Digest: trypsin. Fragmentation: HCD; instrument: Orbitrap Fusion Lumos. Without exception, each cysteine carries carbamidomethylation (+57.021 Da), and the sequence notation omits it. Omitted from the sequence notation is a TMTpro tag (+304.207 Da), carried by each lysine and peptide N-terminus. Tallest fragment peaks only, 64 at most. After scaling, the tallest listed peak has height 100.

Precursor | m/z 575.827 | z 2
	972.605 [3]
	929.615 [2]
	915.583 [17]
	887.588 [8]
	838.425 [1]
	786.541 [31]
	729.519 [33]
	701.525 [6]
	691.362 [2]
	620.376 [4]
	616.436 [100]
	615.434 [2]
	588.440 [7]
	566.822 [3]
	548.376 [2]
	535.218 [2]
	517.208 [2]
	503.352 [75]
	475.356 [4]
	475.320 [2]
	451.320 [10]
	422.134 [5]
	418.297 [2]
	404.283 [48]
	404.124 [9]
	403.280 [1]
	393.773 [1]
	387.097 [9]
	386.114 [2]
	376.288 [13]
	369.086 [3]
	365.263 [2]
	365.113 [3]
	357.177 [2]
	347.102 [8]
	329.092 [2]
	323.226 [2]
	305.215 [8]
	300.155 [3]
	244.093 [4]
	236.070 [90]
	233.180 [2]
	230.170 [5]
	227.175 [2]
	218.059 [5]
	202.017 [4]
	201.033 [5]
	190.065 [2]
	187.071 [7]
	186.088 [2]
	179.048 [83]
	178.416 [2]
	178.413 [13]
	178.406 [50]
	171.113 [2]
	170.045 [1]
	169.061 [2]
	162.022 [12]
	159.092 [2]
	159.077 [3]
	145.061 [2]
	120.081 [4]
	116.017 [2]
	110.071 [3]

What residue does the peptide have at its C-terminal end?
The residue is cysteine (C).

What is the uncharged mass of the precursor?
1149.639 Da, obtained as 2 × (m/z − 1.00728).

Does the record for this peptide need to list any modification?
No.

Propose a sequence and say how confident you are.
VVLLGEGC
Posterior probability: 99%

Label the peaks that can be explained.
{"179.048": "y1", "236.070": "y2", "365.113": "y3", "422.134": "y4", "535.218": "y5", "404.283": "b1", "503.352": "b2", "616.436": "b3", "729.519": "b4", "786.541": "b5", "915.583": "b6", "972.605": "b7", "218.059": "y2-H2O", "347.102": "y3-H2O", "404.124": "y4-H2O", "517.208": "y5-H2O", "376.288": "a1", "475.356": "a2", "588.440": "a3", "701.525": "a4", "887.588": "a6", "566.822": "prec-H2O++", "159.077": "GE-CO internal", "169.061": "GE-H2O internal", "171.113": "LG internal", "187.071": "GE internal", "227.175": "LL internal", "244.093": "GEG internal", "300.155": "LGE internal", "357.177": "LGEG internal", "305.215": "tag ion"}

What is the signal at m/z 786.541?
The peak at m/z 786.541 belongs to b5, i.e. the first 5 residues (VVLLG), charge 1+.

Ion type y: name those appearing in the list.
y1, y2, y3, y4 and y5.

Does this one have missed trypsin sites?
No missed sites.

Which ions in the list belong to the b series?
b1, b2, b3, b4, b5, b6 and b7.